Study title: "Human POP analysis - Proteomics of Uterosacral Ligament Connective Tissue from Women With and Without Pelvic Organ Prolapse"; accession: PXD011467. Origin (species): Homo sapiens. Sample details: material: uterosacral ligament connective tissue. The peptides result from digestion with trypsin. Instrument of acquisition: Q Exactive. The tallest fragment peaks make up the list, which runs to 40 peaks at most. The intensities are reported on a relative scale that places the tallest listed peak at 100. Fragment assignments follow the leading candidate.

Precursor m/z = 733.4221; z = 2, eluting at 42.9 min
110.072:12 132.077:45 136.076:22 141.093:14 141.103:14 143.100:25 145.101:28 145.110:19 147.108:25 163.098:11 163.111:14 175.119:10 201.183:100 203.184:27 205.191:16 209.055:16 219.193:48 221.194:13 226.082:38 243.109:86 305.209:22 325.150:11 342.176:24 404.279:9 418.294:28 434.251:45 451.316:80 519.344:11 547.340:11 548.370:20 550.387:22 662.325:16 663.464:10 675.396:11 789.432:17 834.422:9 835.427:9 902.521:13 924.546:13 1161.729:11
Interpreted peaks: 451.316 = y1 +K(+304.21), 550.387 = y2 +V, 663.464 = y3 +L, 924.546 = y5 +TC(+57.02), 243.109 = b2 +NQ, 342.176 = b3 +V, 226.082 = b2-NH3, 325.150 = b3-NH3, 305.209 = tag ion
Candidates: {"NQVSLTC(+57.02)LVK(+304.21)": 0.99}
PTMs: carbamidomethylation on C7 and an iTRAQ 8-plex tag on K10 | Elemental formula: C56[13C]7H112N17[15N]O19S | Explained intensity: 31% | Stretches of unproven order: N1-Q2, S4-L5, T6-C7